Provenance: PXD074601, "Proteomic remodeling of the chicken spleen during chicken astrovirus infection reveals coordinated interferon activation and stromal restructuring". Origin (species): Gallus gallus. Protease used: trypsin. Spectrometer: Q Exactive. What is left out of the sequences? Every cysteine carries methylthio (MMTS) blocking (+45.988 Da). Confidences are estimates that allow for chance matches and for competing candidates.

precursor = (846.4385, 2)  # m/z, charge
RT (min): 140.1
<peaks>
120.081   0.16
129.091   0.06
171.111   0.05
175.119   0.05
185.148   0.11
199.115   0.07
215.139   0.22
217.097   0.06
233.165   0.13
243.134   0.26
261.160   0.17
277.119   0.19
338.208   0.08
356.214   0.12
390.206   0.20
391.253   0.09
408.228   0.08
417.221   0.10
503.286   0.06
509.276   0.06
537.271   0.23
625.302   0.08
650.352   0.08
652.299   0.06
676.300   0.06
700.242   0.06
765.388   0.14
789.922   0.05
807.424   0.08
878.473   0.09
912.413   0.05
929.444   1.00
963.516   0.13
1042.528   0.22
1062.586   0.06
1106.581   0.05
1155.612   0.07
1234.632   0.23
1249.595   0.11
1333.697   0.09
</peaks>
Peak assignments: 929.44 y9 | 537.27 b4 | 1042.53 y10 | 390.21 int(IFE) | 277.12 int(FE) | 261.16 b2 | 120.08 imm F | 233.17 a2 | 417.22 y3 | 408.23 b3 | 650.35 b5 | 1155.61 y11 | 509.28 a4 | 676.30 y6 | 503.29 int(IFEI) | 912.41 y9-NH3 | 175.12 y1
Assignment: FIFEIIPGVSGDQNR (0.99)
Matched intensity: 56%
Backbone bonds with an ion: 8 of 14
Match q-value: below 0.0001
Precursor neutral mass: 1690.862 Da
Stretches of unproven order: F1-I2, P7-V9, S10-D12, Q13-N14
Probable second peptide in the scan: EILVGDVGVTVTDPFK, charge 2, m/z 844.96; its peaks: 243.13 b2 | 807.42 y7 | 963.52 y9 | 1062.59 y10 | 1234.63 y12 | 1333.70 y13